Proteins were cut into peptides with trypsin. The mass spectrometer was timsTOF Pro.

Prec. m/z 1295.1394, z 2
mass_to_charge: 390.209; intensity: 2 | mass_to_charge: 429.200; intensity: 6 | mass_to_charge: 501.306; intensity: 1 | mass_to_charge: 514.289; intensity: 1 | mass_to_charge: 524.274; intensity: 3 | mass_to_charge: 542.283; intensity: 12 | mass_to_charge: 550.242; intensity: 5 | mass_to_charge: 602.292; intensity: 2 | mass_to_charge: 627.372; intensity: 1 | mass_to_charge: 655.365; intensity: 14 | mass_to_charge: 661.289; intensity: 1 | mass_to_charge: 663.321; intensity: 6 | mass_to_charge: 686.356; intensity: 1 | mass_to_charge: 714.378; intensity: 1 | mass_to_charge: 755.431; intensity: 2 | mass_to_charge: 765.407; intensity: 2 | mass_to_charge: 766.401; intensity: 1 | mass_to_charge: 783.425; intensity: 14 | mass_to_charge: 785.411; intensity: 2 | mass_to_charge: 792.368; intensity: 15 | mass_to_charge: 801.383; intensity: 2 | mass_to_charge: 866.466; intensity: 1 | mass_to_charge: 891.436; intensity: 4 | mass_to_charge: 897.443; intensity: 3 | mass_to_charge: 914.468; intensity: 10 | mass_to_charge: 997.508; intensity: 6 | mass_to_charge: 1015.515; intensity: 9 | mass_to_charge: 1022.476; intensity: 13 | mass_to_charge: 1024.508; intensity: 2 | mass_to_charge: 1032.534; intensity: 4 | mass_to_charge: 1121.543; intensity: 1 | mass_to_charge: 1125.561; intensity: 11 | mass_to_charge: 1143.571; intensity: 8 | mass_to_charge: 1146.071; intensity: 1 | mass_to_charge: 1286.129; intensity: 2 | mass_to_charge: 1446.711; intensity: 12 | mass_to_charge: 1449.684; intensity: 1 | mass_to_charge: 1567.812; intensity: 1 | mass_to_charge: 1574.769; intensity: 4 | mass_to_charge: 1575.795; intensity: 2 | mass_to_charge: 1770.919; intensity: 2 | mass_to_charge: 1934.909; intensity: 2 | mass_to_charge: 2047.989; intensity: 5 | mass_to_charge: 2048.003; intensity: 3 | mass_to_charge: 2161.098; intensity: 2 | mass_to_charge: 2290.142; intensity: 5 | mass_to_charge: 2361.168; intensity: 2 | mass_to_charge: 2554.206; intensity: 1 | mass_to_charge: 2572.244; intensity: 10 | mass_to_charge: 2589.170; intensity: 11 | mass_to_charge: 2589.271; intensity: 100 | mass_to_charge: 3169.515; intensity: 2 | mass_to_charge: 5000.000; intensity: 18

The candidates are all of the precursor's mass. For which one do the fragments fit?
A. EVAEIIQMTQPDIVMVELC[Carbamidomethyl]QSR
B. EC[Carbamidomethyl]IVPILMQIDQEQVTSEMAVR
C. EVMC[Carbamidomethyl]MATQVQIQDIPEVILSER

A, that is, EVAEIIQMTQPDIVMVELC[Carbamidomethyl]QSR.

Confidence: confident, 99%
Peak assignments:
- y3, 390.21
- y4, 550.24
- y5, 663.32
- y6, 792.37
- y7, 891.44
- y8, 1022.48
- y9, 1121.54
- y12, 1446.71
- y13, 1574.77
- y16, 1934.91
- y17, 2048.00
- y17^2, 1024.51
- y18, 2161.10
- y19, 2290.14
- y20, 2361.17
- b4, 429.20
- b5, 542.28
- b6, 655.37
- b7, 783.43
- b8, 914.47
- b9, 1015.52
- b10, 1143.57
- b14, 1567.81
- b5-18, 524.27
- b7-18, 765.41
- b7-17, 766.40
- b8-17, 897.44
- b9-18, 997.51
- b10-18, 1125.56
- a5, 514.29
- a6, 627.37
- a7, 755.43
- p-18^2, 1286.13
- p, 2589.27